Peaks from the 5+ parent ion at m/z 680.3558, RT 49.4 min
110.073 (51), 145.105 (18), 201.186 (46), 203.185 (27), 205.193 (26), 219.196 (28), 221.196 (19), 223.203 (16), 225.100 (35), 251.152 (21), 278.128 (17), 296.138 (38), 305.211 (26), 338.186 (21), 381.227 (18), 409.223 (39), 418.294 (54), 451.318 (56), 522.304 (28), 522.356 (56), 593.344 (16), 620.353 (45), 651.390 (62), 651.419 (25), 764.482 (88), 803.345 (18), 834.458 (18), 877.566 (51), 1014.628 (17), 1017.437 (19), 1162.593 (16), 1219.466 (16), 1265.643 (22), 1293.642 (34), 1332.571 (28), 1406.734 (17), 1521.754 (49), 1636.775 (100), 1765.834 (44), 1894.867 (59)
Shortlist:
* [+304.2054]-LSDVDRDGMLDDEEFALASHLIEAK[+304.2054] - very high, 99%
Elemental formula: C133[13C]14H237N37[15N]2O50S
Calculated mass: 3396.7333 Da
Error: +2.8 ppm
Matched intensity: 69%
Bond coverage: 16 of 24
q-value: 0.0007
Protein match: EH domain containing 2 (EHD2, A0ABI8ACV1)
Residues: 492-516
Species: Felis catus
Measured neutral mass: 3396.743 Da
Peak labels:
110.07 Imm-H
225.10 internal-SH
251.15 internal-HL
305.21 tag ion
409.22 internal-LASH
418.29 b1
451.32 y1
522.36 y2
620.35 b3
651.39 y3
764.48 y4
834.46 b5
877.57 y5
1014.63 y6
1162.59 b8
1265.64 a9
1293.64 b9
1406.73 b10
1521.75 b11
1636.78 b12
1765.83 b13
1894.87 b14

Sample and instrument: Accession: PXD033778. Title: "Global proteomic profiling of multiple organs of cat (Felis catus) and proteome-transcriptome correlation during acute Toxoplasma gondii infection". The sample comes from Felis catus. Conditions of this sample: time: 7 days post-infection. Enzyme: trypsin. Source instrument: TripleTOF 5600.